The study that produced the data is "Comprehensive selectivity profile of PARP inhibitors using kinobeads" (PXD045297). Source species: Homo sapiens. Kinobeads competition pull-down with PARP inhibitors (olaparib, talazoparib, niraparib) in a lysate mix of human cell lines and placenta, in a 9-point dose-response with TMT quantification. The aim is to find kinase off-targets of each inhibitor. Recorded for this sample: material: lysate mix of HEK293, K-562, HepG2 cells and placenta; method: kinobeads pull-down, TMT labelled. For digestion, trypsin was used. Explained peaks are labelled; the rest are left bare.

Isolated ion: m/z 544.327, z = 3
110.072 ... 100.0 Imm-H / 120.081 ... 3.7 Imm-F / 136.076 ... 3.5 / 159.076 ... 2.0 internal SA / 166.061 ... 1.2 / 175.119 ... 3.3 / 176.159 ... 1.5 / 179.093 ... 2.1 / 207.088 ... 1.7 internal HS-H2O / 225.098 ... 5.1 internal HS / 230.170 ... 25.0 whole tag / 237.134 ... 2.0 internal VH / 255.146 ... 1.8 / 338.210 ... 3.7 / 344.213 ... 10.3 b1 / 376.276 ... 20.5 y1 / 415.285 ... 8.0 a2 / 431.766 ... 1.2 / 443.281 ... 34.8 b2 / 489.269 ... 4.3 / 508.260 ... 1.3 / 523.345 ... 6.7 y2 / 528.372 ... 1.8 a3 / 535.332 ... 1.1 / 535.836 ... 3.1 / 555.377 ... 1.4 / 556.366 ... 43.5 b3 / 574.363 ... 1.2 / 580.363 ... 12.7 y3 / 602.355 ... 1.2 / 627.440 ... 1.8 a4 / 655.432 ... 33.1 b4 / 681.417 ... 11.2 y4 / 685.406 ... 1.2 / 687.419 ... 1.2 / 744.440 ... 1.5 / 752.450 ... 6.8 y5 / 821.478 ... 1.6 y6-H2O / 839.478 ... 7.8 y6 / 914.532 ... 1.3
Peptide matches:
- [+229.1629]-NVIVHSATGFK[+229.1629]: 99%
Mods: a TMT 6/10/11-plex tag on the N-terminus and a TMT 6/10/11-plex tag on K11; Chemical formula: C69[13C]8H125N17[15N]2O19; Monoisotopic mass: 1629.9608 Da; Intensity explained: 90%; Bonds covered: 10 of 10; Observed mass: 1629.959 Da